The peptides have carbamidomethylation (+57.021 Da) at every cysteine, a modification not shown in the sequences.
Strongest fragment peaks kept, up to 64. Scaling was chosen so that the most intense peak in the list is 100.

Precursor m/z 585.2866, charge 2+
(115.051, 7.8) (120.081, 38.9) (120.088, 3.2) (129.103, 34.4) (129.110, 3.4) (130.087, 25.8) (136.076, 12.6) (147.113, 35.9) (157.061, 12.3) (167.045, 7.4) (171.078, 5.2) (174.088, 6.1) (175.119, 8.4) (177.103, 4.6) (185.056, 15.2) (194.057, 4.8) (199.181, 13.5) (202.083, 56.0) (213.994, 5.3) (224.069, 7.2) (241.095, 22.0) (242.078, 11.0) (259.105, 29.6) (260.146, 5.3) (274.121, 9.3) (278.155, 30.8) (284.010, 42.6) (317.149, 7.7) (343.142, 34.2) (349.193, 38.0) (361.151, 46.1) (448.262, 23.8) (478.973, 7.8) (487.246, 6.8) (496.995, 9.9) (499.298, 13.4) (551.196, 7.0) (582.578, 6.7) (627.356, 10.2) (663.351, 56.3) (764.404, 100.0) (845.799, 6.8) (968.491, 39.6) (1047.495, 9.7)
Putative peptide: SNGFTSQVAMK
Assignment confidence: secure
PTMs: none | Formula: C49H80N14O17S | Theoretical neutral mass: 1168.5547 Da | Precursor mass error: +3.4 ppm | Matched intensity: 65% | Cleavages seen: 8 of 10 | Source protein: ETS-related transcription factor Elf-1 (ELF1, P32519) | Precursor neutral mass: 1168.559 Da
Matched peaks:
120.081: immonium F
129.103: y1-H2O
130.087: y1-NH3
147.113: y1
174.088: a2
185.056: b2-NH3
202.083: b2
241.095: b3-H2O
242.078: b3-NH3
259.105: b3
260.146: y2-H2O
278.155: y2
317.149: internal TSQ
349.193: y3
448.262: y4
663.351: y6
764.404: y7
968.491: y9

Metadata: Sample from Homo sapiens. Peptide fragmentation: HCD.